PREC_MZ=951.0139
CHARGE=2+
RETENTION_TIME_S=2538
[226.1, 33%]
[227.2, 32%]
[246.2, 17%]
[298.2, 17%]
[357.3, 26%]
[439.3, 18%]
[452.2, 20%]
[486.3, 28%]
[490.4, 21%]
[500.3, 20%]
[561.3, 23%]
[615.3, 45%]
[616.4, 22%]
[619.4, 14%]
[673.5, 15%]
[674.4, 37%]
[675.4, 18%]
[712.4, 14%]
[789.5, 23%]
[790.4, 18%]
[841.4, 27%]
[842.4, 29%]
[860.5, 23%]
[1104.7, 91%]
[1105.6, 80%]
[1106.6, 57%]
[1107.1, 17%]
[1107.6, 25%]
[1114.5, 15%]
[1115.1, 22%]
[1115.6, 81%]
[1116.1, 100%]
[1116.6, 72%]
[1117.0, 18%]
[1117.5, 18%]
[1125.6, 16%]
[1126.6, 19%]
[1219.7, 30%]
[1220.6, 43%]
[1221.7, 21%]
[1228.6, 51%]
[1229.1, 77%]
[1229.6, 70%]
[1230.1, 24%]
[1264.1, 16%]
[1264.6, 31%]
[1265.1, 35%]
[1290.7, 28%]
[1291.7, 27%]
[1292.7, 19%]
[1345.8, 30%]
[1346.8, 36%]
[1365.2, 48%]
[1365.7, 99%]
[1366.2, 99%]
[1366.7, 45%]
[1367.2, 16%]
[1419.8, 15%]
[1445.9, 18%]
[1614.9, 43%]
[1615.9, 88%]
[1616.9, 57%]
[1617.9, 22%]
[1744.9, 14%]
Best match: GAGTGLVGSALNNGIILDMK, about even, 60%
Observed mass: 1900.013 Da
Fragment assignments: 439.3 is b6-H2O, 619.4 is y5, 673.5 is y13 2+, 789.5 is y7, 1264.6 is b15-H2O, 1345.8 is y13, 1614.9 is y16

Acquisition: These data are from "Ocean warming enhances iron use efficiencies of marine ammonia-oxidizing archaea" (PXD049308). Sample from Nitrosopumilus maritimus SCM1. Sample conditions: strain: SCM1; material: whole cells; medium: trace metal clean medium with 1 mM ammonia. Enzyme used for proteolysis: trypsin. Spectrometer: Orbitrap Fusion. Low-resolution MS/MS; allow 0.5 m/z on fragment masses.